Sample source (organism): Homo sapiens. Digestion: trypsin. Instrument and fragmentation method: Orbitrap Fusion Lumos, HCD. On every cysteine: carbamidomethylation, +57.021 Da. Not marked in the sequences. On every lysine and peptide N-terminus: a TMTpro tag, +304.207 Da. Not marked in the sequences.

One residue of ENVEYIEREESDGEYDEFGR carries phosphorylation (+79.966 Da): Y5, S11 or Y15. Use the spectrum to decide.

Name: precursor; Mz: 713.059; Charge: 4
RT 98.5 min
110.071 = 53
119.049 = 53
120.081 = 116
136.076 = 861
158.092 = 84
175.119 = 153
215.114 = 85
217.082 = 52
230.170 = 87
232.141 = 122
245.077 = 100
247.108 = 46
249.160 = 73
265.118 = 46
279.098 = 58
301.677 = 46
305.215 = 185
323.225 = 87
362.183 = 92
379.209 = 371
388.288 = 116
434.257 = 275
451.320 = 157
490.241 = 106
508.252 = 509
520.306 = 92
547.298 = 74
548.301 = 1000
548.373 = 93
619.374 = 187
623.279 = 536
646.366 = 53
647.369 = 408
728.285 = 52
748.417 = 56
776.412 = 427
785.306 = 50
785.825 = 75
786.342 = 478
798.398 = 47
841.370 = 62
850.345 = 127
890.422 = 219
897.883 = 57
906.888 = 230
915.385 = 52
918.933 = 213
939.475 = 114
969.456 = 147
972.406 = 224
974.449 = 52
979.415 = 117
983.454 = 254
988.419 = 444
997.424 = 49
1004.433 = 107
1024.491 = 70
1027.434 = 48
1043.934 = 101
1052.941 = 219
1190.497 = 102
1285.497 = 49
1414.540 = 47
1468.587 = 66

It is on S11, making the peptide ENVEYIEREES(ph)DGEYDEFGR. y6 at 786.342, y7 at 915.385 and y8 at 972.406: consistent with S11, not with Y15. The evidence from b10++ at 798.398 and b5 at 939.475 fits S11 and not Y5.

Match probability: 99%
Explained peaks: 120.081 [imm(F)], 136.076 [imm(Y)], 158.092 [y1-NH3], 175.119 [y1], 215.114 [y2-NH3], 217.082 [internal DE-CO], 232.141 [y2], 245.077 [internal DE], 279.098 [internal YD], 305.215 [intact tag], 362.183 [y3-NH3], 379.209 [y3], 434.257 [b1], 490.241 [y4-H2O], 508.252 [y4], 520.306 [a2], 548.301 [b2], 619.374 [a3], 623.279 [y5], 647.369 [b3], 748.417 [a4], 776.412 [b4], 785.825 [y13-H3PO4++], 786.342 [y6], 798.398 [b10++], 850.345 [y14-H3PO4++], 890.422 [b12-H3PO4++], 906.888 [y15-H3PO4++], 915.385 [y7], 918.933 [b13-H3PO4++], 939.475 [b5], 972.406 [y8], 983.454 [b14-H3PO4++], 988.419 [y16-H3PO4++], 1052.941 [y17-H3PO4++], 1285.497 [y11-H3PO4], 1414.540 [y12-H3PO4]